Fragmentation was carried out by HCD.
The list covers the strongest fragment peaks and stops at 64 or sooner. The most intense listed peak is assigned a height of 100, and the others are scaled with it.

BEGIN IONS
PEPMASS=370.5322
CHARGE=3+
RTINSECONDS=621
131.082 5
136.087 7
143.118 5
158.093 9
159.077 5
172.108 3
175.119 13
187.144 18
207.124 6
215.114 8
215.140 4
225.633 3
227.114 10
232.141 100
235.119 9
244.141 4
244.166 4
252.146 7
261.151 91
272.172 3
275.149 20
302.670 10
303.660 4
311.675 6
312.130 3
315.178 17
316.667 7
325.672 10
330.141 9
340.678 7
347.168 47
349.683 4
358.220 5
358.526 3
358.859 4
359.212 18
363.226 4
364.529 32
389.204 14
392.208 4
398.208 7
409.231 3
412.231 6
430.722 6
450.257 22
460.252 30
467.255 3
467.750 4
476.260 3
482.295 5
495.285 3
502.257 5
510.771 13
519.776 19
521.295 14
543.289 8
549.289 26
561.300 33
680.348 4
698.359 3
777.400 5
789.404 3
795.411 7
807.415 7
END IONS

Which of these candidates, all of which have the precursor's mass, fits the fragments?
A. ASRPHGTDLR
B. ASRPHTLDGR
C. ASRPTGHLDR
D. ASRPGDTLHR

Best fit: B
The b and y ions that match come to 15 for A, 18 for B, 11 for C and 11 for D.

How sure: 99%
Peak annotations: 131.082: a2; 158.093: b3(2+); 159.077: b2; 175.119: y1; 187.144: int(TL-CO); 207.124: int(PH-CO); 215.114: y2-NH3; 215.140: int(TL); 232.141: y2; 235.119: int(PH); 244.141: int(SR); 275.149: b5(2+); 315.178: b3; 316.667: b6-H2O(2+); 325.672: b6(2+); 330.141: y3-NH3; 340.678: y6-H2O(2+); 347.168: y3; 349.683: y6(2+); 364.529: precursor-H2O(3+); 389.204: y7-H2O(2+); 398.208: y7(2+); 412.231: b4; 430.722: b8-H2O(2+); 460.252: y4; 467.255: y8-H2O(2+); 467.750: y8-NH3(2+); 476.260: y8(2+); 510.771: y9-H2O(2+); 519.776: y9(2+); 521.295: a5; 543.289: y5-H2O; 549.289: b5; 561.300: y5; 680.348: y6-H2O; 698.359: y6; 777.400: y7-H2O; 795.411: y7